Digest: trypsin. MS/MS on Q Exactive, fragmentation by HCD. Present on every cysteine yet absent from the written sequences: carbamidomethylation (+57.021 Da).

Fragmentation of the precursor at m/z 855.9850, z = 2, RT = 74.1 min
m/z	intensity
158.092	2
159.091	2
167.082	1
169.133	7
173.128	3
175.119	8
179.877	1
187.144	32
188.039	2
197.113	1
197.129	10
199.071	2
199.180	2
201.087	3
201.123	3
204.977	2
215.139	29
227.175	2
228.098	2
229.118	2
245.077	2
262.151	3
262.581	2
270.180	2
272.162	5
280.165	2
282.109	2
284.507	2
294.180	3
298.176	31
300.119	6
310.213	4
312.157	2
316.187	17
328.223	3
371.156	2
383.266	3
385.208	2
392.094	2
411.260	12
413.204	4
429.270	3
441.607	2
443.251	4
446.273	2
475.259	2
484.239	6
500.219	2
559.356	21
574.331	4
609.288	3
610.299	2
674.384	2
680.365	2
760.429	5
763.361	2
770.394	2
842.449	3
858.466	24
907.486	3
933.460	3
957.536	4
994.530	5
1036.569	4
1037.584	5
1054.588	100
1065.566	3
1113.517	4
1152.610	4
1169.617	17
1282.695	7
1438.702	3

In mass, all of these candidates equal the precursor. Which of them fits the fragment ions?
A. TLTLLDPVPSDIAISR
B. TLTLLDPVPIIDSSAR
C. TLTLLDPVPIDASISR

Answer: A
Per candidate, the matched b and y ions number 15 for A, 9 for B and 10 for C.

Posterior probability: 0.99
Interpreted peaks: 158.092 y1-NH3+; 173.128 internal IS-CO; 175.119 y1+; 187.144 a2+; 197.129 b2-H2O+; 199.180 internal LL-CO; 201.123 internal IS; 215.139 b2+; 227.175 internal LL; 229.118 internal LD; 262.151 y2+; 272.162 internal AIS; 282.109 internal PSD-H2O; 294.180 internal PVP; 298.176 b3-H2O+; 300.119 internal PSD; 310.213 internal LTL-H2O; 312.157 internal DPV; 316.187 b3+; 328.223 internal LTL; 411.260 b4-H2O+; 413.204 internal PSDI; 429.270 b4+; 443.251 internal TLLD; 446.273 y4+; 484.239 internal PSDIA; 559.356 y5+; 674.384 y6+; 858.466 y8+; 957.536 y9+; 1036.569 y10-H2O+; 1037.584 b10+; 1054.588 y10+; 1152.610 b11+; 1169.617 y11+; 1282.695 y12+